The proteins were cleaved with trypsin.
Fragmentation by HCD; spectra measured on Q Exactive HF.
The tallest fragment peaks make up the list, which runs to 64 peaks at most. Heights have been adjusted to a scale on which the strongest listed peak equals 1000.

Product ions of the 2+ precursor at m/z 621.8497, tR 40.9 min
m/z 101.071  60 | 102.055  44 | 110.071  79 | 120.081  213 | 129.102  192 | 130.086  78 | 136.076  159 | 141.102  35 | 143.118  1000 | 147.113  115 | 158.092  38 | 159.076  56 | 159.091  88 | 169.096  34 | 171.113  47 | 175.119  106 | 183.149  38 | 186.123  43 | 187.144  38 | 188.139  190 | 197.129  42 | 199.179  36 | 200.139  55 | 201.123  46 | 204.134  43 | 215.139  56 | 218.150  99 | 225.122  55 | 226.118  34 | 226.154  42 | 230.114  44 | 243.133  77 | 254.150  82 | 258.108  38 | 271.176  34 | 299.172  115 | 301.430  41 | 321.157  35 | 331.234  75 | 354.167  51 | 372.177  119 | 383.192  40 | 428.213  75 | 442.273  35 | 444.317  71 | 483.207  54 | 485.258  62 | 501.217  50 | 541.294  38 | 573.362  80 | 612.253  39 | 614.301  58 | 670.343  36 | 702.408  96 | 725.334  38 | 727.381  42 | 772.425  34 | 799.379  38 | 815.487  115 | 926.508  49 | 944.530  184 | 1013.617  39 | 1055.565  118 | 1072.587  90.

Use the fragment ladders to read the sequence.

Precursor at m/z 621.8497 and 2+, hence neutral mass 1241.685 Da.

Stepping through the y ions from the C-terminus, beginning from water plus a proton (19.018):
y1 147.113: +128.095 = K
y2 218.150: +71.037 = A
y3 331.234: +113.084 = L/I
y4 444.317: +113.083 = L/I
y5 573.362: +129.045 = E
y6 702.408: +129.046 = E
y7 815.487: +113.079 = L/I
y8 944.530: +129.043 = E
y9 1072.587: +128.057 = Q
Beyond the last y ion, up to the whole peptide (MH+): 170.11 = L/I with the terminal +57.02

b series, read from the N-terminus, starting from a proton (1.007):
b1 171.113: +170.106 = L/I with the terminal +57.02
b2 299.172: +128.059 = Q
b3 428.213: +129.041 = E
b4 541.294: +113.081 = L/I
b5 670.343: +129.049 = E
b6 799.379: +129.036 = E

The matched peptide is (cam)-IQELEELLAK, calculated mass 1241.687 Da. These steps cannot tell L from I.

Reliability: 0.90
Marked peaks: y1 147.113 | y2 218.150 | y3 331.234 | y4 444.317 | y5 573.362 | y6 702.408 | y7 815.487 | y8 944.530 | y9 1072.587 | b1 171.113 | b2 299.172 | b3 428.213 | b4 541.294 | b5 670.343 | b6 799.379 | y1-H2O 129.102 | y1-NH3 130.086 | y2-H2O 200.139 | y2-NH3 201.123 | y8-H2O 926.508 | y9-NH3 1055.565 | a1 143.118 | a2 271.176 | internal EL-CO 215.139 | internal EL-H2O 225.122 | internal QE-CO 230.114 | internal EL 243.133 | internal QE 258.108 | internal ELE-H2O 354.167 | internal ELE 372.177 | internal LEEL 485.258 | internal ELEE 501.217 | immonium Q 101.071 | immonium E 102.055